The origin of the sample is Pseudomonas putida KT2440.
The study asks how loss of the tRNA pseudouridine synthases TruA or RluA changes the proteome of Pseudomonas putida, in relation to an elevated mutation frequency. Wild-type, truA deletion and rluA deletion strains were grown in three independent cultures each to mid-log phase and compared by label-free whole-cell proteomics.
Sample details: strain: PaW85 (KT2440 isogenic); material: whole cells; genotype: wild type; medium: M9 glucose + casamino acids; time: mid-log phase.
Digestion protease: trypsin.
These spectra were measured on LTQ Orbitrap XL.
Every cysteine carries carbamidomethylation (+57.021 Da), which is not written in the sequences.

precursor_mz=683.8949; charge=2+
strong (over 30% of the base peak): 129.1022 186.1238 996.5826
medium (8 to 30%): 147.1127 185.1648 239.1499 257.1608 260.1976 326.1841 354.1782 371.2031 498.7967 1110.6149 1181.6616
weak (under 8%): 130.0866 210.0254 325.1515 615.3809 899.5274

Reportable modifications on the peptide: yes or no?
No, nothing to report.

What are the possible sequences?
1. GKANPGQVNQLLK [confident]

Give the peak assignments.
129.1022 (y_1-H2O), 130.0866 (y_1-NH3), 147.1127 (y_1), 186.1238 (b_2), 239.1499 (b_3-H2O), 257.1608 (b_3), 260.1976 (y_2), 354.1782 (b_4-NH3), 371.2031 (b_4), 498.7967 (y_9++), 615.3809 (y_5), 899.5274 (y_8), 996.5826 (y_9), 1110.6149 (y_10), 1181.6616 (y_11)

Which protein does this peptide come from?
Aspartyl/glutamyl-tRNA(Asn/Gln) amidotransferase subunit B (gatB, Q88PC0), residues 464 to 476.

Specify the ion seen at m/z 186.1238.
Ion b_2 is the peak at m/z 186.1238: the first 2 residues (GK), charge 1+.